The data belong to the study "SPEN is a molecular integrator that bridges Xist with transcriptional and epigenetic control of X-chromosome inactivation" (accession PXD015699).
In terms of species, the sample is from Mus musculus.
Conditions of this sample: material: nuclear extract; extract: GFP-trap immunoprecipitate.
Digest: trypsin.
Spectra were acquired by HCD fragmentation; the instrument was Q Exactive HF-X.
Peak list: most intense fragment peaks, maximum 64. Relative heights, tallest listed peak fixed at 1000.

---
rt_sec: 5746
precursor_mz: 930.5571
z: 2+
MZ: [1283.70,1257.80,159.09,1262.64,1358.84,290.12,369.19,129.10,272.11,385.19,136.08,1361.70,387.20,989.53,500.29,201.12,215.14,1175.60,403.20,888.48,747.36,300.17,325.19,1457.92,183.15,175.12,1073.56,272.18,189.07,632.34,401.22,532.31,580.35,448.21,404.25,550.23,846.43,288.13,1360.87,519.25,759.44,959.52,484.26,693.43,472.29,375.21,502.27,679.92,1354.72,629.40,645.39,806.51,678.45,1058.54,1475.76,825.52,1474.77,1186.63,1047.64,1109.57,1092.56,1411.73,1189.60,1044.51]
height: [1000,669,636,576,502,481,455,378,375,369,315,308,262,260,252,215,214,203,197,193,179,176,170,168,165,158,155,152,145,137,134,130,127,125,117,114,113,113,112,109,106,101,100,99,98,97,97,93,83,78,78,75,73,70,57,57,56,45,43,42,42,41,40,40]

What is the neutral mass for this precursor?
Take the m/z, subtract 1.00728, multiply what remains by 2, and you get 1859.100 Da.

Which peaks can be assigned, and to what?
580.35 = y5, 693.43 = y6 +L, 806.51 = y7 +L, 1047.64 = y9 +QL, 1257.80 = y11 +PL, 629.40 = y11^2, 1358.84 = y12 +T, 679.92 = y12^2, 1457.92 = y13 +V, 189.07 = b2 +GM, 290.12 = b3 +T, 403.20 = b4 +L, 502.27 = b5 +V, 129.10 = y1-H2O, 272.11 = b3-H2O, 385.19 = b4-H2O, 484.26 = b5-H2O, 375.21 = a4, 678.45 = internal PLQLLL

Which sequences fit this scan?
1. GMTLVTPLQLLLFASKK (very high, 99%)

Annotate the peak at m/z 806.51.
m/z 806.51 corresponds to y7, i.e. the last 7 residues (LLFASKK), charge 1+.

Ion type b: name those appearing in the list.
b2, b3, b4 and b5.

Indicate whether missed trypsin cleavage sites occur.
Total missed: 1 (after K16).